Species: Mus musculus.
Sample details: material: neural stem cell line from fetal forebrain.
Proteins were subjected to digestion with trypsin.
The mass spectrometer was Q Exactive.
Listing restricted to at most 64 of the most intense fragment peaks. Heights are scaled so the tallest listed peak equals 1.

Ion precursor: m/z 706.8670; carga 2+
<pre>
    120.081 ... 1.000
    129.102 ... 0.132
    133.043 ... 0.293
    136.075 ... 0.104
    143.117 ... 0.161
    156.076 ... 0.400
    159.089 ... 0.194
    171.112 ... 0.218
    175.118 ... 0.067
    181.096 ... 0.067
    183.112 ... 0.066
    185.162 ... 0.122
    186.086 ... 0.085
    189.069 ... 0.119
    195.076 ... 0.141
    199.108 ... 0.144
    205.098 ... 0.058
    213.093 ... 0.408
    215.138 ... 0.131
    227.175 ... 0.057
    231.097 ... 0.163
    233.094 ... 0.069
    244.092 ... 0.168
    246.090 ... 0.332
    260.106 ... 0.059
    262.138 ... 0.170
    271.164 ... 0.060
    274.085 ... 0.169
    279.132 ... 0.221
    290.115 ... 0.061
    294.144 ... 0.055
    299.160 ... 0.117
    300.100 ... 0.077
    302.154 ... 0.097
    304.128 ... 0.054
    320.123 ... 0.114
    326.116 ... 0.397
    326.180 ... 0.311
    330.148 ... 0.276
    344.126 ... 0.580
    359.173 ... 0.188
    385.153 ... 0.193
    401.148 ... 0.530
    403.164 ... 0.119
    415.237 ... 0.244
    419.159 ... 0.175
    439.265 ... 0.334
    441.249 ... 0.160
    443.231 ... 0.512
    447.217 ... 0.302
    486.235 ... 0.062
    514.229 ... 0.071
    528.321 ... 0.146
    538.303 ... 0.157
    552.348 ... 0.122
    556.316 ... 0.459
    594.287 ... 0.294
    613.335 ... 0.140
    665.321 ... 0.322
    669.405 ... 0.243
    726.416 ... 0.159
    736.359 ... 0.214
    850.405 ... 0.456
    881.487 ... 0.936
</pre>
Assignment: ETMGIPTMILLGH [very strong]
PTMs: none
Theoretical neutral mass: 1411.7203 Da
Error: -0.6 ppm
Explained intensity: 37%
Protein match: (Lyso)-N-acylphosphatidylethanolamine lipase (Abhd4, Q8VD66)
Species: Mus musculus
Termini: one end was not made by the enzyme
Fragment ions:
y1 156.076
b2 231.097
int TMG 290.115
int MGI 302.154
y3 326.180
int PTM 330.148
b3-H2O 344.126
b4-H2O 401.148
b4 419.159
y4 439.265
y8++ 441.249
int IPTM 443.231
b5-H2O 514.229
y5 552.348
int PTMIL 556.316
y8 881.487